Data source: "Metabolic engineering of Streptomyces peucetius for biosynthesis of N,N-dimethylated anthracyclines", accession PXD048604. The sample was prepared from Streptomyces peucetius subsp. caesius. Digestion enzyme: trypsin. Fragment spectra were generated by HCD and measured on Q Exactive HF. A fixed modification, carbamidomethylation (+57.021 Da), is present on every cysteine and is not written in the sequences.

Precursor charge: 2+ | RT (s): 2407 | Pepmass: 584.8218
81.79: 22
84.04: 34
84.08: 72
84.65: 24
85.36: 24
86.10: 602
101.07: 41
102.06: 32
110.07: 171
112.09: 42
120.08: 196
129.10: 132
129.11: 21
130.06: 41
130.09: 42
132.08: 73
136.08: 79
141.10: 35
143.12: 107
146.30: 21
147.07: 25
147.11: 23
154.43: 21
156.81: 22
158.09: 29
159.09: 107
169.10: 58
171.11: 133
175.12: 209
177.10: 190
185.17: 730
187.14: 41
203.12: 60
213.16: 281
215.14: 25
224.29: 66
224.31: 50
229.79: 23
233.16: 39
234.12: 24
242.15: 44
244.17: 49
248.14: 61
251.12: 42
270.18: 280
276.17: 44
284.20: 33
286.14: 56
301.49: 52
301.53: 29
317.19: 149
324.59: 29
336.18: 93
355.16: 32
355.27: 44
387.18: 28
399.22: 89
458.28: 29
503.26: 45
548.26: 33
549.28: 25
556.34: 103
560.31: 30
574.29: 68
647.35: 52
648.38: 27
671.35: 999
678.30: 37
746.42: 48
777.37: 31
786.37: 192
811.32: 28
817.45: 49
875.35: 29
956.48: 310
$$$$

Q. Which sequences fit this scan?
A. VLGLDPAADAAR
Confidence: high, 99%

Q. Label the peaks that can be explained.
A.
y1	175.12
y3	317.19
y5	503.26
y6	574.29
y7	671.35
y7^2+	336.18
y8	786.37
y10	956.48
b2	213.16
b3	270.18
y1-17	158.09
b7-18	648.38
a2	185.17
PA-28 internal	141.10
LG-28 internal	143.12
PA internal	169.10
LG internal	171.11
LGL internal	284.20
GLD internal	286.14
DPAA internal	355.16
LGLD internal	399.22
imm. L/I	86.10
imm. R-17	112.09

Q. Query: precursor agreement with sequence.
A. The theoretical value, m/z 584.8197, yields a relative error of +3.6 ppm.

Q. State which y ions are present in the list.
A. y1, y3, y5, y6, y7, y8 and y10.

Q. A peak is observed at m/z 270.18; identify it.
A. Ion: b3. m/z: 270.18. Corresponds to the first 3 residues (VLG), charge 1+.